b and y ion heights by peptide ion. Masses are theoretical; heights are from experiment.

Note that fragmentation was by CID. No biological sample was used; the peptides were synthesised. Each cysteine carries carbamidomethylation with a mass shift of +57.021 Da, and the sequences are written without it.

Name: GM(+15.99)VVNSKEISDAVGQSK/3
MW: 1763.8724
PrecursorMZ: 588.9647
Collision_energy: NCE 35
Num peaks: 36
205.06 12 b2
234.14 5 y2
259.65 4 y5++
295.17 2 y6++
304.13 17 b3
352.68 2 y7++
362.20 6 y3
366.69 2 b7++
396.20 8 y8++
403.20 10 b4
419.22 68 y4
431.21 8 b8++
452.74 7 y9++
487.75 34 b9++
517.24 9 b5
518.29 57 y5
531.27 86 b10++
581.31 23 y11++
604.28 6 b6
624.83 53 y12++
673.83 54 b13++
681.85 52 y13++
702.35 7 b14++
704.36 32 y7
731.38 77 y14++
732.37 20 b7
766.37 16 b15++
780.92 100 y15++
791.39 60 y8
809.89 13 b16++
854.43 1 y16++
861.41 15 b8
904.47 4 y9
974.50 9 b9
1033.52 2 y10
1061.53 2 b10

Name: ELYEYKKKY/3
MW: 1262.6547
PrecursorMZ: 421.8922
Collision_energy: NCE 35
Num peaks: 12
182.08 5 y1
283.69 4 y4++
310.18 3 y2
365.22 78 y5++
406.20 1 b3
429.74 51 y6++
438.27 4 y3
511.27 100 y7++
541.80 31 b8++
566.37 1 y4
567.81 1 y8++
729.43 1 y5

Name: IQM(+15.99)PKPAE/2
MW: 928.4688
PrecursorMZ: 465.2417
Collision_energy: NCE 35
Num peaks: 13
148.06 3 y1
242.15 60 b2
316.15 11 y3
344.67 5 y6++
389.19 23 b3
391.72 7 b7++
408.70 24 y7++
444.25 8 y4
541.30 69 y5
614.33 4 b5
688.33 100 y6
782.42 9 b7
816.39 3 y7

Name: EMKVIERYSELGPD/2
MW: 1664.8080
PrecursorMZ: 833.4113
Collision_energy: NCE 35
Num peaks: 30
288.12 10 y3
389.19 7 b3
401.20 7 y4
443.74 3 b7++
488.25 10 b4
525.28 7 b8++
530.25 23 y5
533.25 7 y9++
589.79 7 y10++
601.34 20 b5
617.28 10 y6
633.31 10 b10++
639.32 7 y11++
689.86 23 b11++
703.37 17 y12++
718.37 53 b12++
730.38 17 b6
766.89 100 b13++
768.89 93 y13++
780.34 33 y7
886.48 10 b7
936.44 10 y8
1049.54 10 b8
1065.48 13 y9
1136.58 3 b9
1178.57 17 y10
1265.62 13 b10
1277.64 7 y11
1378.70 13 b11
1435.72 10 b12

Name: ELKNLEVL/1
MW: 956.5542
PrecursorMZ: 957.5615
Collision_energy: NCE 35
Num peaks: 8
371.23 2 b3
485.27 16 b4
587.34 1 y5
598.36 24 b5
715.43 20 y6
727.40 41 b6
826.47 100 b7
828.52 12 y7

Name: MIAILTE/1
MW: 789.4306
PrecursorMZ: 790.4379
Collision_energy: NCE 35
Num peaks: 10
245.13 7 b2
249.11 5 y2
316.17 32 b3
362.19 6 y3
429.25 87 b4
475.28 17 y4
542.34 100 b5
546.31 15 y5
643.38 83 b6
659.40 7 y6